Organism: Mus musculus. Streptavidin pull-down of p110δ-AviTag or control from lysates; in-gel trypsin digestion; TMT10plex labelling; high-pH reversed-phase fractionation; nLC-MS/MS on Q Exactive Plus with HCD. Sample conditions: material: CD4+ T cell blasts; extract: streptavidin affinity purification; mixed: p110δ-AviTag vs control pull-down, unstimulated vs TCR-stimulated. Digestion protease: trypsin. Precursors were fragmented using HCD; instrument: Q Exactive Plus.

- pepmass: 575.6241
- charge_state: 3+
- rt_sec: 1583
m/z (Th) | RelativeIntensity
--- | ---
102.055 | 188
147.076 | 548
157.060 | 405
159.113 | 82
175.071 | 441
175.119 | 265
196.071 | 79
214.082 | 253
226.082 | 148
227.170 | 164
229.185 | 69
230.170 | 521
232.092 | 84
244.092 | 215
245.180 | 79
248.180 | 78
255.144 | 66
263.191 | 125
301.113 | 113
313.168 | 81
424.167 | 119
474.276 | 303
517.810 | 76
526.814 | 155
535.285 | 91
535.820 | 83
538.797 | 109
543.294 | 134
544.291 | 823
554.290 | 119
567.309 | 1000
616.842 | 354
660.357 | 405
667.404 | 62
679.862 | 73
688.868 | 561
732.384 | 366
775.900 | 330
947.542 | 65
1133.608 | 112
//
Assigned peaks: [(175.119, "y1+ +R"), (947.542, "y7+"), (474.276, "y7++"), (538.797, "y8++ +E"), (1133.608, "y9+ +G"), (567.309, "y9++"), (616.842, "y10++ +V"), (660.357, "y11++ +S"), (688.868, "y12++ +G"), (732.384, "y13++ +S"), (775.900, "y14++ +S"), (175.071, "b2+ +SS"), (255.144, "y2-NH3+"), (679.862, "y12-H2O++"), (157.060, "b2-H2O+"), (244.092, "b3-H2O+"), (147.076, "a2+"), (214.082, "int. SSG-H2O"), (232.092, "int. SSG"), (102.055, "imm. E"), (230.170, "tag ion")]
Likeliest peptide: SSSSGSVGESSSK(+229.16)GPR
P(correct): 99%
Close rivals: -
PTMs: a TMT 6/10/11-plex tag on K13
Formula: C65[13C]4H118N21[15N]O29
Calculated monoisotopic mass: 1723.8540 Da
Precursor mass error: -2.0 ppm
Intensity explained: 71%
Cleavages seen: 9 of 15
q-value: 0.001
Protein: Keratin, type I cytoskeletal 10 (KRT10, P13645)
Protein's organism: Homo sapiens
Stretches of unproven order: S10-P15